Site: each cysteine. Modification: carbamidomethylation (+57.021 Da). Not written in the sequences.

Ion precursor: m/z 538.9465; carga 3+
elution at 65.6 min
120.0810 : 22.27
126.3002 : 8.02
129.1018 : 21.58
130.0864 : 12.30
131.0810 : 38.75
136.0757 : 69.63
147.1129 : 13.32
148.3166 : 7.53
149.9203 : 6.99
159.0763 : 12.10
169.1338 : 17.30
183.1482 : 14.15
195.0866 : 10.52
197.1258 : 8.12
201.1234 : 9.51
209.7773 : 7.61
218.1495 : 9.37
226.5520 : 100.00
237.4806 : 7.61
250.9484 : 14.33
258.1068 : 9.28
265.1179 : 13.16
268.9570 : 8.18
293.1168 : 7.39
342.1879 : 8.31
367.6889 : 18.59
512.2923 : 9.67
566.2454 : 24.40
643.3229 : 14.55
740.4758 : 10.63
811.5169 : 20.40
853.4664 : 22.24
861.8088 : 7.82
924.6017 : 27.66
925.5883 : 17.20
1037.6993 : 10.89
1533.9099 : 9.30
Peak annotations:
y1	147.11
y2	218.15
y4	512.29
y5	643.32
y7	853.47
b2	195.09
b5	566.25
y1-H2O	129.10
y1-NH3	130.09
y2-NH3	201.12
imm(F)	120.08
Rank 1: GHSFHPVPIMFFAK
Posterior probability: 99%
Molecular formula: C79H111N19O16S
Share of listed intensity explained: 26%

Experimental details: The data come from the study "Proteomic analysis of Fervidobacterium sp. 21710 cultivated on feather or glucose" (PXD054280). The sample: organism: Fervidobacterium sp; strain: DSM 21710; genome: CP126500. Proteins were digested with trypsin. Note that the instrument was Orbitrap Exploris 480.